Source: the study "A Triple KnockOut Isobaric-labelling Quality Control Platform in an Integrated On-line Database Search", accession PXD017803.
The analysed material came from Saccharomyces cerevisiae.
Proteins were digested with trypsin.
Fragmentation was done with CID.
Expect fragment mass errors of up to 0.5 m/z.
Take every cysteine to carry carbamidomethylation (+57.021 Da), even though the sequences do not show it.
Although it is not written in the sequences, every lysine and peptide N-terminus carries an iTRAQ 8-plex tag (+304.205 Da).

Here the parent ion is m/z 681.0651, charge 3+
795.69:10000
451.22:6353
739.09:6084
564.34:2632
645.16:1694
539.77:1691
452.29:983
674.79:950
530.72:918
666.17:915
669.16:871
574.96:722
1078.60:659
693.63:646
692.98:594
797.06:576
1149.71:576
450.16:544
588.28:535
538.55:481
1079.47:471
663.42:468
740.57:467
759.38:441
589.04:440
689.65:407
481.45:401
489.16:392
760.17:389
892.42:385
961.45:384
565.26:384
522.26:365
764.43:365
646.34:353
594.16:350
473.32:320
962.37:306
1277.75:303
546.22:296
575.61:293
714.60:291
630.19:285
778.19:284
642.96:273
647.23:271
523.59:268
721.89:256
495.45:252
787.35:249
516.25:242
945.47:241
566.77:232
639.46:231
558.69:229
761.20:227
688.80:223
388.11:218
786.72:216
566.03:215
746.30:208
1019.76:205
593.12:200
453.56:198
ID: AITTSNSVAQAELK
Confidence in the match: 99%
Molecular formula: C74[13C]14H153N23[15N]2O29 | Precursor error: +2.9 ppm | Matched intensity: 63% | Residues whose order the peaks leave open: A1-V8, A9-Q10
What each peak is: 451.22 -> y1, 452.29 -> y1 iso1, 530.72 -> b8-H2O(2+), 539.77 -> b8(2+), 564.34 -> y2, 565.26 -> y2 iso1, 666.17 -> b11-H2O(2+), 674.79 -> b11(2+), 739.09 -> b12(2+), 764.43 -> y4, 795.69 -> b13(2+), 1078.60 -> b8, 1079.47 -> b8 iso1, 1277.75 -> b10